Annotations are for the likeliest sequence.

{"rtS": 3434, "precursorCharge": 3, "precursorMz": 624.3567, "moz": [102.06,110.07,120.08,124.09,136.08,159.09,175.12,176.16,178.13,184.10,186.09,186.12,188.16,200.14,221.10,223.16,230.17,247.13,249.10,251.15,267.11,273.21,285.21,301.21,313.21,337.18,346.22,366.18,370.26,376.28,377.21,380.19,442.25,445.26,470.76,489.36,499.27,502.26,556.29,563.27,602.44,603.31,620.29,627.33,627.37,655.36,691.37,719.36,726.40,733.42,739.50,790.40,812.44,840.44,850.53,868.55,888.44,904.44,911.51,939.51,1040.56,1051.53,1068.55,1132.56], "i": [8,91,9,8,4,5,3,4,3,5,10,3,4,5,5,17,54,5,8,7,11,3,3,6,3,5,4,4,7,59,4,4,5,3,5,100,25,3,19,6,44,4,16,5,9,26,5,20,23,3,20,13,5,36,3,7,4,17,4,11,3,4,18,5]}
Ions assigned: 489.36 y2, 110.07 immonium H, 376.28 y1, 230.17 tag ion, 602.44 y3, 840.44 b7-CH4SO, 655.36 b5-CH4SO, 499.27 b3-CH4SO, 726.40 b6-CH4SO, 719.36 b5, 739.50 y4, 556.29 b4-CH4SO, 1068.55 b9-CH4SO, 904.44 b7, 223.16 HI-CO internal, 620.29 b4, 790.40 b6, 939.51 b8-CH4SO, 267.11 EH internal, 186.09 AN internal, 249.10 EH-H2O internal, 102.06 immonium E, 251.15 HI internal, 868.55 y5, 370.26 y4^2, 563.27 b3, 1132.56 b9, 691.37 a5, 380.19 EHI internal, 377.21 b1, 366.18 VEH internal, 850.53 y5-H2O
Putative IDs:
  [+229.1629]-M[+15.9949]ADGVANVEHILK[+229.1629], 99%
Modifications: a TMT 6/10/11-plex tag on the N-terminus, oxidation on M1 and a TMT 6/10/11-plex tag on K13; Formula: C76[13C]8H141N19[15N]2O24S; Intensity explained: 83%; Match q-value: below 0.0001; From protein: Cytosolic 5'-nucleotidase 3A (Nt5c3a, Q9D020); Species: Mus musculus; Measured neutral mass: 1870.048 Da

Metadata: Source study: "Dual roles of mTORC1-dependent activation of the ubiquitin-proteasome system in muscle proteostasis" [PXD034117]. The biological material was derived from Mus musculus. Sample details: material: skeletal muscle. The proteins were cleaved with trypsin. These spectra were measured on Q Exactive HF.